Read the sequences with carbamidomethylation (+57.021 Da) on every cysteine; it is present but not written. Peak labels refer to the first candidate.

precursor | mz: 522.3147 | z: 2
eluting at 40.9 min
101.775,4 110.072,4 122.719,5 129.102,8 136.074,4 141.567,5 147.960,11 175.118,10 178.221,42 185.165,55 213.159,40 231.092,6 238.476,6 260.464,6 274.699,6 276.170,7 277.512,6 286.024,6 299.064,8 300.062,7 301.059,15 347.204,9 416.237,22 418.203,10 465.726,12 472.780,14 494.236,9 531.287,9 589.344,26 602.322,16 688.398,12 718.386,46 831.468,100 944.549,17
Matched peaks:
- 175.118: y1
- 185.165: a2
- 213.159: b2
- 276.170: y2
- 347.204: y3
- 416.237: y6²⁺
- 472.780: y7²⁺
- 589.344: y4
- 718.386: y5
- 831.468: y6
- 944.549: y7
Match: VLLEK[GG]ATR - near certain, 99%
Modified residues: a diglycine remnant of ubiquitin on K5
Elemental formula: C45H82N14O14
Monoisotopic mass: 1042.6135 Da
Precursor mass error: +1.3 ppm
Cleavages seen: 7 of 7
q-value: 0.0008
Protein: Calcyclin-binding protein (CACYBP, Q9HB71)
Protein positions: 15-22
Organism: Homo sapiens
Observed mass: 1042.615 Da

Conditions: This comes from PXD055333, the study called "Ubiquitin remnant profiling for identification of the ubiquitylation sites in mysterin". Material from Homo sapiens was analysed. Recorded for this sample: strain: HEK293T; material: cells; extract: K-ε-GG ubiquitin remnant peptide enrichment. The digest was prepared with trypsin. Fragmentation was carried out by HCD, with Orbitrap Fusion Lumos as the instrument.